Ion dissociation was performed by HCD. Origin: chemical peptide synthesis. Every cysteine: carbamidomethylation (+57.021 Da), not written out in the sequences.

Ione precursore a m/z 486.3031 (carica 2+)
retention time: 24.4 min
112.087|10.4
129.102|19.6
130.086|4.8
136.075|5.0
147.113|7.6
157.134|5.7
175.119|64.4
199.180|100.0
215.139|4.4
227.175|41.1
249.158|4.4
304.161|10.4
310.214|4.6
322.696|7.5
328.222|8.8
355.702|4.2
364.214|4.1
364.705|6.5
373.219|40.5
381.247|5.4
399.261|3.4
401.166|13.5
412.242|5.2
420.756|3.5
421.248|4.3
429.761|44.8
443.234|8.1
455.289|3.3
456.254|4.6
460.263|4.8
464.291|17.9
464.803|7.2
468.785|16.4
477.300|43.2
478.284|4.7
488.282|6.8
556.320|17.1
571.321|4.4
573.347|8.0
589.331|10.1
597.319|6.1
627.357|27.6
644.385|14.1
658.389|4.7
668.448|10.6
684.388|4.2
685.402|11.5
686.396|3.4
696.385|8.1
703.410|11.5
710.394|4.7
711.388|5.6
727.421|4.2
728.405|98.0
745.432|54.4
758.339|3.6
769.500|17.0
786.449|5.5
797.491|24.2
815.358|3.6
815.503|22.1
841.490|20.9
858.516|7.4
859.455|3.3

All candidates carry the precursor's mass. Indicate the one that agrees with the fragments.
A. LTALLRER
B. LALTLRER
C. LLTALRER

LLTALRER, labeled C.

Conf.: almost certain
What each peak is: 112.087 is immonium R-NH3, 175.119 is y1, 199.180 is a2, 215.139 is internal LT, 227.175 is b2, 304.161 is y2, 310.214 is b3-H2O, 322.696 is y5(2+), 328.222 is b3, 364.214 is y6-H2O(2+), 364.705 is y6-NH3(2+), 373.219 is y6(2+), 381.247 is b4-H2O, 399.261 is b4, 420.756 is y7-H2O(2+), 421.248 is y7-NH3(2+), 429.761 is y7(2+), 443.234 is y3-NH3, 460.263 is y3, 477.300 is precursor-H2O(2+), 556.320 is y4-NH3, 573.347 is y4, 627.357 is y5-NH3, 644.385 is y5, 668.448 is b6, 727.421 is y6-H2O, 728.405 is y6-NH3, 745.432 is y6, 797.491 is b7, 841.490 is y7-NH3, 858.516 is y7